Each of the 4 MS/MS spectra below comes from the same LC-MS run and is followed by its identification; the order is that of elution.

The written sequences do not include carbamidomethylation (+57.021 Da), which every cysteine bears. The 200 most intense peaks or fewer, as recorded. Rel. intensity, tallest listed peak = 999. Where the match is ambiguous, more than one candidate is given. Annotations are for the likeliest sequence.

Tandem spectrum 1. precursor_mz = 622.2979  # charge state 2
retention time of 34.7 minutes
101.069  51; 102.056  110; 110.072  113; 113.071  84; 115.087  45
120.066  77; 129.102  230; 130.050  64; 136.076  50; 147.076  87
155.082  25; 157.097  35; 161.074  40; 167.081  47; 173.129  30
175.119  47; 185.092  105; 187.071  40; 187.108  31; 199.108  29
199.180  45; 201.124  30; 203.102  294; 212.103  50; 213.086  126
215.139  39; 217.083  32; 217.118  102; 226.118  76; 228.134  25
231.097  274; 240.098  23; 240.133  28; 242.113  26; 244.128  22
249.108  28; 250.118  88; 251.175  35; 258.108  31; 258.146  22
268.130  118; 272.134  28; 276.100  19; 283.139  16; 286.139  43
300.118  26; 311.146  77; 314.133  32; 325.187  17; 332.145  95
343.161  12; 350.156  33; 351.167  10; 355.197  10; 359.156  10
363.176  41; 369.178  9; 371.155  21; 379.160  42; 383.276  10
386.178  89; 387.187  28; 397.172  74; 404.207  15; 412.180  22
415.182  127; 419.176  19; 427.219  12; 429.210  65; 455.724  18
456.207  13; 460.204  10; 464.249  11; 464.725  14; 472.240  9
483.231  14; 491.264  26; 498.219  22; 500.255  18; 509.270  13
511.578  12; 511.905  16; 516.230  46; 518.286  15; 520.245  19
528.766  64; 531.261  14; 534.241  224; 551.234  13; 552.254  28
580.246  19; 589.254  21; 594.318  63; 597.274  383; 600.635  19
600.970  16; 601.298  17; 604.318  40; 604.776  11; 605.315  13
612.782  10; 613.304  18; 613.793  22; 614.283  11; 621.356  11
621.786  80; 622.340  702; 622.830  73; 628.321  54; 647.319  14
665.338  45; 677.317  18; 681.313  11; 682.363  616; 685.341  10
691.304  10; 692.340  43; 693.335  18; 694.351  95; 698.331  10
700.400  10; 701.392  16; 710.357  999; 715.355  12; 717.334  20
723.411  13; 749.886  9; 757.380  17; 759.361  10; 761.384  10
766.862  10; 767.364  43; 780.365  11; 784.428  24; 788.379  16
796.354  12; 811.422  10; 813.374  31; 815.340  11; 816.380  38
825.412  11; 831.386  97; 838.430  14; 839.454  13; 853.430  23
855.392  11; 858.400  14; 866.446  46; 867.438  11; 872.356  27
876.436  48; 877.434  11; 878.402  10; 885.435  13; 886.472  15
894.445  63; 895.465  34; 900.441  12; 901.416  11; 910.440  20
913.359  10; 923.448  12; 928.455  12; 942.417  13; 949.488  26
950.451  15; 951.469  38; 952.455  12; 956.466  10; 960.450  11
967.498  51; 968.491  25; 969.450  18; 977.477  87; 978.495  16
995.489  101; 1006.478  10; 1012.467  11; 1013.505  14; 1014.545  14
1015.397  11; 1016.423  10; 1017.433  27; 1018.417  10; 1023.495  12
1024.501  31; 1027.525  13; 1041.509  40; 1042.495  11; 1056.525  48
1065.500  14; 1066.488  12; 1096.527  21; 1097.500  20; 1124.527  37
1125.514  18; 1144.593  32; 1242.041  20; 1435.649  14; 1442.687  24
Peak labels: 120.07 -> y1+ +T, 249.11 -> y2+ +E, 350.16 -> y3+ +T, 534.24 -> y5+ +PS, 647.32 -> y6+ +L, 272.13 -> b2+ +RD, 386.18 -> b3+ +N, 483.23 -> b4+ +P, 597.27 -> b5+ +N, 710.36 -> b6+ +L, 404.21 -> b7++ +P, 894.45 -> b8+ +S, 995.49 -> b9+ +T, 1124.53 -> b10+ +E, 102.06 -> y1-H2O+, 231.10 -> y2-H2O+, 332.15 -> y3-H2O+, 419.18 -> y4-H2O+, 516.23 -> y5-H2O+, 580.25 -> b5-NH3+, 692.34 -> b6-H2O+, 693.34 -> b6-NH3+, 876.44 -> b8-H2O+, 977.48 -> b9-H2O+, 682.36 -> a6+, 866.45 -> a8+, 967.50 -> a9+, 613.79 -> precursor-NH3++, 268.13 -> internal PST-H2O, 286.14 -> internal PST, 325.19 -> internal PNL, 415.18 -> internal PSTE, 509.27 -> internal PNLPS, 877.43 -> b8-H2O+ M+1
Proposed sequence: RDNPNLPSTET
P(correct): 99%
Next best: -
Mods: none; Cleavages seen: 9 of 10; Order taken from the database: R1-D2

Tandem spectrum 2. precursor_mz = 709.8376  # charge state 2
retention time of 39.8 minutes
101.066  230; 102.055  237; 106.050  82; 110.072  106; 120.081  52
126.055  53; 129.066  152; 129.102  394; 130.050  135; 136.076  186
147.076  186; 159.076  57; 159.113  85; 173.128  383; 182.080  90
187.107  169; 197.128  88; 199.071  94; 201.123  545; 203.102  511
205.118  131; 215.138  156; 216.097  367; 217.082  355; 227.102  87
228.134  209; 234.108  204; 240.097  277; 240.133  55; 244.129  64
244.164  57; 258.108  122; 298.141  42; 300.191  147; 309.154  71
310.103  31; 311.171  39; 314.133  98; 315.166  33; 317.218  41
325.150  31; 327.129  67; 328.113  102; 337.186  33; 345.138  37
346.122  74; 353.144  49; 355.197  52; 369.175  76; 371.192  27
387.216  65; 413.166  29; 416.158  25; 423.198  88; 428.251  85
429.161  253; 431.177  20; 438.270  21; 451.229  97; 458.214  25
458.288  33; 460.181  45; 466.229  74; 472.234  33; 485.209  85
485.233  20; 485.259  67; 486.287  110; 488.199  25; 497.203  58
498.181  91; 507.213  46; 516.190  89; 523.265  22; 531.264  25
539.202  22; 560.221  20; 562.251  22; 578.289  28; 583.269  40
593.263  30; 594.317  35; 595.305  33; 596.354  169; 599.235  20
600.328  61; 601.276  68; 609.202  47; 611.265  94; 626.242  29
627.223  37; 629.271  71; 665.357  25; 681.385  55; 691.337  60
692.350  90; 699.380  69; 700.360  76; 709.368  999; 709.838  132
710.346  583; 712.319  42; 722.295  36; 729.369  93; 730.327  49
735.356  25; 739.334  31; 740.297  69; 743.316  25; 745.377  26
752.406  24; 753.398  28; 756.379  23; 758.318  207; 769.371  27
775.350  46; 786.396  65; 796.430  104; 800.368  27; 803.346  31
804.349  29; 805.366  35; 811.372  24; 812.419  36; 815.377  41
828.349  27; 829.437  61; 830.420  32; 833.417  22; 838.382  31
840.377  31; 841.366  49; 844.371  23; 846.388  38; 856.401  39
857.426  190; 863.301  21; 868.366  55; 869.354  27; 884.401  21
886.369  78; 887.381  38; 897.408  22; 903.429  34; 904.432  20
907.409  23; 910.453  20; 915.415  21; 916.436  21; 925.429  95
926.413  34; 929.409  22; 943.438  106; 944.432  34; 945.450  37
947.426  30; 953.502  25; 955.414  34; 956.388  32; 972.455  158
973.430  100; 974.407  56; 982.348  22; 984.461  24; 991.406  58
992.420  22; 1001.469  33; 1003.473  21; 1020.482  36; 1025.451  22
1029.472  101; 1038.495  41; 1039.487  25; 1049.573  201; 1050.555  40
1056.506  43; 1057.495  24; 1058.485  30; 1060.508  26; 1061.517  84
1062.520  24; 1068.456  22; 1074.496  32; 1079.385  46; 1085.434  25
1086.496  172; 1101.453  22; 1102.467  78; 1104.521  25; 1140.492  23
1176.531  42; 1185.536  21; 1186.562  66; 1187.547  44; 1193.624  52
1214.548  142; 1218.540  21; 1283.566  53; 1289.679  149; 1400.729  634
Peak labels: 205.12 -> y2+ +SV, 562.25 -> y6+, 387.22 -> b3+ +RMV, 486.29 -> b4+ +V, 600.33 -> b5+ +N, 729.37 -> b6+ +E, 786.40 -> b7+ +G, 857.43 -> b8+ +A, 972.46 -> b9+ +D, 1029.47 -> b10+ +G, 1086.50 -> b11+ +G, 1214.55 -> b12+ +Q, 187.11 -> y2-H2O+, 315.17 -> y3-H2O+, 769.37 -> b7-NH3+, 1283.57 -> b13-H2O+, 458.29 -> a4+, 829.44 -> a8+, 1186.56 -> a12+, 709.84 -> precursor++, 102.06 -> Imm-E
Proposed sequence: RMVVNEGADGGQSV
P(correct): 90%
Next best: -
Mods: none; Cleavages seen: 10 of 13; Order taken from the database: R1-V3, S13-V14

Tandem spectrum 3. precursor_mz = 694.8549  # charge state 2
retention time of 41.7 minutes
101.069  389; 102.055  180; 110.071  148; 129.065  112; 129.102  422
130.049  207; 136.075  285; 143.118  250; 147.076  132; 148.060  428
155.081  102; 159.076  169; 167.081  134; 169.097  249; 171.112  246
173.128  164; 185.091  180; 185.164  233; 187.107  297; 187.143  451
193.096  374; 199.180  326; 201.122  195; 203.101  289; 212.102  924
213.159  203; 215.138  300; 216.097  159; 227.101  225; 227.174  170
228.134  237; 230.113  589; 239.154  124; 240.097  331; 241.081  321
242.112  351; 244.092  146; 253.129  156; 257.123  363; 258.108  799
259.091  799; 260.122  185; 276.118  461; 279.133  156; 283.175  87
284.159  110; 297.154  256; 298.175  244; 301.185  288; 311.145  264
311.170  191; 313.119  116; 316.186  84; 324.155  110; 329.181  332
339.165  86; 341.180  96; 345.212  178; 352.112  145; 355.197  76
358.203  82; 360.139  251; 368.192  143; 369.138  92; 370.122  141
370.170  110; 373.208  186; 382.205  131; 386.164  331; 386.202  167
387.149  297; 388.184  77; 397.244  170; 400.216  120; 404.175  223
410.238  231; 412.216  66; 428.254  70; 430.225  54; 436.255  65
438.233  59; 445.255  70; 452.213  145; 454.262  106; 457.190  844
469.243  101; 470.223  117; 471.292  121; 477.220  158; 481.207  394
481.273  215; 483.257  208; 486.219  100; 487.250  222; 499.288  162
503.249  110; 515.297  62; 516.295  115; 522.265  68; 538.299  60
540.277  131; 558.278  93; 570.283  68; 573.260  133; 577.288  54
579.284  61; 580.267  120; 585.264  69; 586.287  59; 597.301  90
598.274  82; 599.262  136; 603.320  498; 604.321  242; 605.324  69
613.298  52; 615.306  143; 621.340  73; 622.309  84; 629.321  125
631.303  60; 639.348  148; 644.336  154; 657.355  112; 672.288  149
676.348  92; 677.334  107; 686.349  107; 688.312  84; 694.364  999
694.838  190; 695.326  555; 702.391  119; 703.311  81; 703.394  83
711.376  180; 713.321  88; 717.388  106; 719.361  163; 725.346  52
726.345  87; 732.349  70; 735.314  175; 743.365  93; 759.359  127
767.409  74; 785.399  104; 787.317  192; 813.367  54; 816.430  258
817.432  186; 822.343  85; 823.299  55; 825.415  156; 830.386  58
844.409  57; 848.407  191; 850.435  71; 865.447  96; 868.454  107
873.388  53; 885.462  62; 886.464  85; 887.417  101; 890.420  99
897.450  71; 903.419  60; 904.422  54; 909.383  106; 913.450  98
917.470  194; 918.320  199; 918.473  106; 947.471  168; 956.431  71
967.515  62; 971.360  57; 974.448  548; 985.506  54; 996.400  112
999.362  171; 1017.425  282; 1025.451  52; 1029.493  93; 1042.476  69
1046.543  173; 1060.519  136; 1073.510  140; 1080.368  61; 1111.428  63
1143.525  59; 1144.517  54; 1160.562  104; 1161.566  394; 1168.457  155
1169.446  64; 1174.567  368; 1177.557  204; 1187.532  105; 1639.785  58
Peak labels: 148.06 -> y1+ +E, 276.12 -> y2+ +Q, 404.18 -> y3+ +Q, 503.25 -> y4+ +V, 631.30 -> y5+ +Q, 732.35 -> y6+ +T, 890.42 -> y8+ +GT, 1060.52 -> y10+ +GI, 159.08 -> b2+ +AS, 230.11 -> b3+ +A, 329.18 -> b4+ +V, 386.20 -> b5+ +G, 499.29 -> b6+ +I, 657.36 -> b8+ +GT, 886.46 -> b10+ +TQ, 130.05 -> y1-H2O+, 258.11 -> y2-H2O+, 259.09 -> y2-NH3+, 386.16 -> y3-H2O+, 387.15 -> y3-NH3+, 486.22 -> y4-NH3+, 613.30 -> y5-H2O+, 873.39 -> y8-NH3+, 212.10 -> b3-H2O+, 311.17 -> b4-H2O+, 368.19 -> b5-H2O+, 481.27 -> b6-H2O+, 538.30 -> b7-H2O+, 639.35 -> b8-H2O+, 868.45 -> b10-H2O+, 967.52 -> b11-H2O+, 301.19 -> a4+, 471.29 -> a6+, 228.13 -> internal AVG, 388.18 -> internal GTTQ, 430.23 -> internal TTQV, 102.06 -> Imm-E
Proposed sequence: ASAVGIGTTQVQQE
P(correct): 99%
Next best: -
Mods: none; Cleavages seen: 11 of 13; Order taken from the database: A1-S2, G7-T8
Looks chimeric with: TTGIVMDSGDGVTH, 2+, precursor 695.32. Ions: 203.10 -> b2+, 257.12 -> y2+, 260.12 -> b3+, 373.21 -> b4+, 585.26 -> y6+, 672.29 -> y7+, 787.32 -> y8+, 1017.43 -> y10+, 1187.53 -> y12+

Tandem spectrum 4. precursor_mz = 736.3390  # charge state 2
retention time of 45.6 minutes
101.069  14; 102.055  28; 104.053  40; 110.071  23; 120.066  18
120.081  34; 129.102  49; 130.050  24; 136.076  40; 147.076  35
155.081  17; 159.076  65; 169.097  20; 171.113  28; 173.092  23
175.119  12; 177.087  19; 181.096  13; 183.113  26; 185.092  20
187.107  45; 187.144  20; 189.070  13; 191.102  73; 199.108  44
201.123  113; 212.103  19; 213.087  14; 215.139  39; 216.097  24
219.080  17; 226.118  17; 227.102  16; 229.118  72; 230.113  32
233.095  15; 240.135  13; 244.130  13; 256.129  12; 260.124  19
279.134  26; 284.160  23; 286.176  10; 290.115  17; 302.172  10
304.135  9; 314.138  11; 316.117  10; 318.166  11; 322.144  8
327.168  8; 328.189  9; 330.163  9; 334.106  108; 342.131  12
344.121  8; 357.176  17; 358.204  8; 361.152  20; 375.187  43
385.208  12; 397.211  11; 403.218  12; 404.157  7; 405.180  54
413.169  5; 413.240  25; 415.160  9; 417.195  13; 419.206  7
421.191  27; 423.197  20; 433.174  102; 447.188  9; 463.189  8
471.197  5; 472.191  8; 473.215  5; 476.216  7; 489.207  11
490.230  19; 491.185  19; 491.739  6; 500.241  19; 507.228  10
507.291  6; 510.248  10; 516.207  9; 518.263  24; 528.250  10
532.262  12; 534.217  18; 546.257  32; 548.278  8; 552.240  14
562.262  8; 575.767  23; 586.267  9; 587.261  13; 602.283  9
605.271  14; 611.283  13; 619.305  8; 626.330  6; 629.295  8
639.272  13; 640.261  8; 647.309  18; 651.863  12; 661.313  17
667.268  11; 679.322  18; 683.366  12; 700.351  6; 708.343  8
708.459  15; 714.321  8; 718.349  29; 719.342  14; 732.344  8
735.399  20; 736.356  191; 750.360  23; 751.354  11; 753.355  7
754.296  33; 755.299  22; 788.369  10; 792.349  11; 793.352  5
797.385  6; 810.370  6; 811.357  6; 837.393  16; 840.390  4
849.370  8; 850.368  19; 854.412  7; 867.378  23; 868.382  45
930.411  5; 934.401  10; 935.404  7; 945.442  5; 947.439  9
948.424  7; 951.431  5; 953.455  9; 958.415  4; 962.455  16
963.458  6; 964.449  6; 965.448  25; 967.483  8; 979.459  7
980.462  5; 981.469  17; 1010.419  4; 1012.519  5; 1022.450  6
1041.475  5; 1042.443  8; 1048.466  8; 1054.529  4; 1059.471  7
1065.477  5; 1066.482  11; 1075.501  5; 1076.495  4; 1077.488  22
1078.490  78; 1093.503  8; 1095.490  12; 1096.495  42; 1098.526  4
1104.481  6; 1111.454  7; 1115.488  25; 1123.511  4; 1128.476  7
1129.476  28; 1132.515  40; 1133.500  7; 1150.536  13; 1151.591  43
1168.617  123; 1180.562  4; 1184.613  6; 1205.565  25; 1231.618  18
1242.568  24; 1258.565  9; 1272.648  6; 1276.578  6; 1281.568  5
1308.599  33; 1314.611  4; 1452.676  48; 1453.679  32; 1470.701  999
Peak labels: 191.10 -> y2+ +TA, 322.14 -> y3+ +M, 507.23 -> y5+ +QG, 189.07 -> b2+ +MG, 290.12 -> b3+ +T, 404.16 -> b4+ +N, 532.26 -> b5+ +K, 679.32 -> b6+ +F, 750.36 -> b7+ +A, 837.39 -> b8+ +S, 419.21 -> b8++, 965.45 -> b9+ +Q, 1093.50 -> b10+ +Q, 1150.54 -> b11+ +G, 575.77 -> b11++, 1281.57 -> b12+ +M, 173.09 -> y2-H2O+, 304.14 -> y3-H2O+, 361.15 -> y4-H2O+, 489.21 -> y5-H2O+, 661.31 -> b6-H2O+, 732.34 -> b7-H2O+, 947.44 -> b9-H2O+, 948.42 -> b9-NH3+, 1075.50 -> b10-H2O+, 1132.52 -> b11-H2O+, 1133.50 -> b11-NH3+, 104.05 -> Imm-M, 120.08 -> Imm-F, 1076.50 -> b10-H2O+ M+1
Proposed sequence: MGTNKFASQQGMTA
P(correct): 90%
Next best: -
Mods: none; Cleavages seen: 11 of 13; Order taken from the database: M1-G2, T13-A14

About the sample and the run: Material from Mus musculus was analysed. The peptides went into the measurement without being digested by a protease. MS used: Q Exactive.